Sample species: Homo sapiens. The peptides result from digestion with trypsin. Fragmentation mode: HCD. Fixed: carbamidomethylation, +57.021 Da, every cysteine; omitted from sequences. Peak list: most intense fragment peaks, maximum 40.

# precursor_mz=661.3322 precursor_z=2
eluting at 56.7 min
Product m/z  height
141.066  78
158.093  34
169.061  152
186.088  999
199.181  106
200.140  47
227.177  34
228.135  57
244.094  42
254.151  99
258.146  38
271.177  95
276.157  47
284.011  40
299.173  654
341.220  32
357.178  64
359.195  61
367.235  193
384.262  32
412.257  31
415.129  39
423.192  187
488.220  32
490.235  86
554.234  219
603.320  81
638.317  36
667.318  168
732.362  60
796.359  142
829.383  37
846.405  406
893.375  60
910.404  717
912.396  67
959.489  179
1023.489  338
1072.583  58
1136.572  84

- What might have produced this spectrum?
  * ANLINELMM[Oxidation]EK (secure)

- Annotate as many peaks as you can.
  y(2) at 276.157, y(3) at 423.192, y(4) at 554.234, y(5) at 667.318, y(6) at 796.359, y(7) at 910.404, y(8) at 1023.489, y(9) at 1136.572, b(2) at 186.088, b(3) at 299.173, b(4) at 412.257, y(2)-H2O at 258.146, y(3)-CH4SO at 359.195, y(4)-CH4SO at 490.235, y(5)-CH4SO at 603.320, y(6)-CH4SO at 732.362, y(7)-CH4SO at 846.405, y(7)-NH3 at 893.375, y(8)-CH4SO at 959.489, b(2)-NH3 at 169.061, b(6)-NH3 at 638.317, a(2) at 158.093, a(3) at 271.177, a(4) at 384.262, internal LI-CO at 199.181, internal NL-CO at 200.140, internal LI at 227.177, internal NL at 228.135, internal NE at 244.094, internal NLI at 341.220, internal INE at 357.178, internal NELM at 488.220

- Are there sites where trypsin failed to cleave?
  No, none.

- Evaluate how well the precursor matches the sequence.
  theoretical_mz=661.3282; error=+6.1 ppm.